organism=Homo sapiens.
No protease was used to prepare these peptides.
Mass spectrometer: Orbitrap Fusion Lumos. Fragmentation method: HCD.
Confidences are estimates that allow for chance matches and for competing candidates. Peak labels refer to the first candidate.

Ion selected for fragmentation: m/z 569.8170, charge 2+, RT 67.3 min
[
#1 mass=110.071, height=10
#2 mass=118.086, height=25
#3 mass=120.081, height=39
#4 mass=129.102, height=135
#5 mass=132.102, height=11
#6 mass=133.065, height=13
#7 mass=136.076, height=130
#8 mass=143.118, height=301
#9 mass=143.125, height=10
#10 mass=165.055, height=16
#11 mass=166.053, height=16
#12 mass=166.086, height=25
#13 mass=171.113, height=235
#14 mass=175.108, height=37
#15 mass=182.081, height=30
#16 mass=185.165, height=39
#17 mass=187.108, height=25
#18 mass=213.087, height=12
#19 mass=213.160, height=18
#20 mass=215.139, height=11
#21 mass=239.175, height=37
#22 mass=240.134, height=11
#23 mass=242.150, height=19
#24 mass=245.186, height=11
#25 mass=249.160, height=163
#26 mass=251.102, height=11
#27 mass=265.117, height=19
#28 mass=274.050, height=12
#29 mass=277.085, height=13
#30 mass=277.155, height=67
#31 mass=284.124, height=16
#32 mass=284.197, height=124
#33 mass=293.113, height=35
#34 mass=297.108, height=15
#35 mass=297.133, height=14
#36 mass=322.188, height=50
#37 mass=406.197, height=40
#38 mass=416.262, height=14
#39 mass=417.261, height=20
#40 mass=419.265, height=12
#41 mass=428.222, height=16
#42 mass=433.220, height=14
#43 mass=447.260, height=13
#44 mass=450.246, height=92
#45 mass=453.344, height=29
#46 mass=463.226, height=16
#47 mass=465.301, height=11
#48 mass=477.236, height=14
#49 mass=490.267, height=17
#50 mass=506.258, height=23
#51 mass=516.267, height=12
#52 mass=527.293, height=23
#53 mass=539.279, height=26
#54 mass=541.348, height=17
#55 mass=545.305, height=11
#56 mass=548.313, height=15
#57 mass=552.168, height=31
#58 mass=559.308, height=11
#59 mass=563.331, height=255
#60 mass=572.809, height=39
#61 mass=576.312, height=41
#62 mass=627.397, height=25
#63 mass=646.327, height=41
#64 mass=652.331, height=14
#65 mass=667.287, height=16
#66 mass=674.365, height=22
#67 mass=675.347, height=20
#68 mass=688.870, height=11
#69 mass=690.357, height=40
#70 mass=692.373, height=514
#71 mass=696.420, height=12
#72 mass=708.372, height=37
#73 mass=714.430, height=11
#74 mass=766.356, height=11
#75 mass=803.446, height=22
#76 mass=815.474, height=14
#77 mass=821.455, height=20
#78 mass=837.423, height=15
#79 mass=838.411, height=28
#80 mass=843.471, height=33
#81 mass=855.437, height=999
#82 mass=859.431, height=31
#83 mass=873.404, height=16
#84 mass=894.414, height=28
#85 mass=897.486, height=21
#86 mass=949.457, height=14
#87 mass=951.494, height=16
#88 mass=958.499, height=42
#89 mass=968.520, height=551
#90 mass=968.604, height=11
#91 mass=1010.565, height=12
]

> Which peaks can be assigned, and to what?
166.086: y1, 322.188: y2, 450.246: y3, 563.331: y4, 692.373: y5, 855.437: y6, 428.222: y6++, 968.520: y7, 171.113: b2, 284.197: b3, 447.260: b4, 433.220: y3-NH3, 674.365: y5-H2O, 675.347: y5-NH3, 837.423: y6-H2O, 838.411: y6-NH3, 951.494: y7-NH3, 143.118: a2, 419.265: a4, 185.165: VI-CO internal, 213.160: VI internal, 242.150: IQ internal, 249.160: IY-CO internal, 265.117: YE-CO internal, 277.155: IY internal, 293.113: YE internal, 406.197: IYE internal, 527.293: EIQR internal, 120.081: immonium F, 136.076: immonium Y

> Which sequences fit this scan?
AVIYEIQRF
Reliability: 99%
Competing matches: none in contention

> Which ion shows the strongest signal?
m/z 855.437 represents y6, namely the last 6 residues (YEIQRF), charge 1+.

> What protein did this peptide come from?
Cytochrome P450 2B6 (CYP2B6, P20813), residues 351 to 359.

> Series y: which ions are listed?
y1, y2, y3, y4, y5, y6 and y7.